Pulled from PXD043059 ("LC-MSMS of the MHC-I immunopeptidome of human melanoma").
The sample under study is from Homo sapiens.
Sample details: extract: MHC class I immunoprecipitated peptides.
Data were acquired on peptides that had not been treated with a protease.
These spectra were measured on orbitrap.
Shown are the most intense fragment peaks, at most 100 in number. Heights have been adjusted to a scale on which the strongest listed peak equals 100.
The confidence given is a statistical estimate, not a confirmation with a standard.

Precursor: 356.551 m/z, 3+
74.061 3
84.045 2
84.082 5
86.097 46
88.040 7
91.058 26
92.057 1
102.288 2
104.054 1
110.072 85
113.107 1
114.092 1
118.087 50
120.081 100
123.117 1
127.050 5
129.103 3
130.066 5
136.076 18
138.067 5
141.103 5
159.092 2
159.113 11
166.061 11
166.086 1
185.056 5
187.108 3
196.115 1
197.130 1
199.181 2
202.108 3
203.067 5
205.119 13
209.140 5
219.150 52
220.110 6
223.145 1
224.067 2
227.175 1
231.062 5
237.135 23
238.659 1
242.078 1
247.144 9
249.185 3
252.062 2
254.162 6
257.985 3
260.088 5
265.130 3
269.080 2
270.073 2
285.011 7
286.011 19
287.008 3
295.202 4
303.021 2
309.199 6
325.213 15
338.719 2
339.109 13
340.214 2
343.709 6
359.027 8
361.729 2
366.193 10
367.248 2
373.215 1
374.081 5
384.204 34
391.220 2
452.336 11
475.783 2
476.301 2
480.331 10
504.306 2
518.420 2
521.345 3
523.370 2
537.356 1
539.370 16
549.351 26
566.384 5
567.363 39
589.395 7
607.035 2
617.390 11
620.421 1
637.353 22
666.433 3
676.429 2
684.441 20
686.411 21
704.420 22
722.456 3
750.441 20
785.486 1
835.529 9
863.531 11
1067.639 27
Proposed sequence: FVHPRLLSV (prob. 0.99)
Mods: none | Monoisotopic mass: 1066.6287 Da | Bond coverage: 6 of 8 | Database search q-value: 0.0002 | Protein's organism: Homo sapiens | Neutral mass: 1066.631 Da | Order not fixed by the main ion series: F1-V2, P4-R5
Fragment assignments: y1 +V at 118.09 | y2 +S at 205.12 | y6 at 684.44 | b2 +FV at 247.14 | b3 +H at 384.20 | b5 +PR at 637.35 | b6 +L at 750.44 | b7 +L at 863.53 | b8^2 +S at 475.78 | y2-H2O at 187.11 | y6-H2O at 666.43 | b3-H2O at 366.19 | a2 at 219.15 | a7 at 835.53 | precursor at 1067.64 | internal LL-CO at 199.18 | internal VH-CO at 209.14 | internal LL at 227.18 | internal VH at 237.14 | internal PR at 254.16 | internal PRL at 367.25 | internal HPR at 391.22 | internal PRLL at 480.33 | internal HPRL at 504.31 | internal PRLLS at 567.36 | Imm-L/I at 86.10 | Imm-H at 110.07 | Imm-F at 120.08